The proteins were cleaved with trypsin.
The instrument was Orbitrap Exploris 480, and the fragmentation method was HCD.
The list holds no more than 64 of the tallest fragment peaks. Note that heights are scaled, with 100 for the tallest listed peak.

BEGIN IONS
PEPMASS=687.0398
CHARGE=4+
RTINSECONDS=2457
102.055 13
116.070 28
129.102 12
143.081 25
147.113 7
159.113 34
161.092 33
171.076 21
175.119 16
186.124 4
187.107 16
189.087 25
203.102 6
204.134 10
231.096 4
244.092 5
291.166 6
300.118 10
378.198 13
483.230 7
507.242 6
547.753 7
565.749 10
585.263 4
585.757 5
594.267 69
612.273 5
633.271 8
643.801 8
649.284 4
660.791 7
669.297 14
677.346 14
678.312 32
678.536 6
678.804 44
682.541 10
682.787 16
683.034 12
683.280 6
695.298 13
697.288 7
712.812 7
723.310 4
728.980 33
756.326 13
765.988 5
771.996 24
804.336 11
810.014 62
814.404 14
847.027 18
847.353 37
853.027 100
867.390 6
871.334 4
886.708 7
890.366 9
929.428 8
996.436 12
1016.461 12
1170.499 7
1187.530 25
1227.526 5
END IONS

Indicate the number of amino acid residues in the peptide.
The peptide is 23 residues long.

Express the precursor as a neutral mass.
Evaluating 4 × (m/z − 1.00728) gives 2744.130 Da.

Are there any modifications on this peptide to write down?
None.

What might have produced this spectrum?
STENETWRDDSSNEENSGNRFDR (99%)

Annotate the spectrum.
| m/z | ion |
|---|---|
| 175.119 | y1 |
| 483.230 | y8++ |
| 547.753 | y9++ |
| 612.273 | y10++ |
| 669.297 | y11++ |
| 712.812 | y12++ |
| 756.326 | y13++ |
| 633.271 | y16+++ |
| 695.298 | y17+++ |
| 728.980 | y18+++ |
| 771.996 | y19+++ |
| 810.014 | y20+++ |
| 853.027 | y21+++ |
| 886.708 | y22+++ |
| 189.087 | b2 |
| 171.076 | b2-H2O |
| 300.118 | b3-H2O |
| 161.092 | a2 |
| 682.541 | parent-H2O++++ |
| 682.787 | parent-NH3++++ |
| 203.102 | internal TE-CO |
| 231.096 | internal TE |
| 244.092 | internal EN |
| 102.055 | imm(E) |
| 683.034 | parent-NH3++++ M+1 |
| 683.280 | parent-NH3++++ M+2 |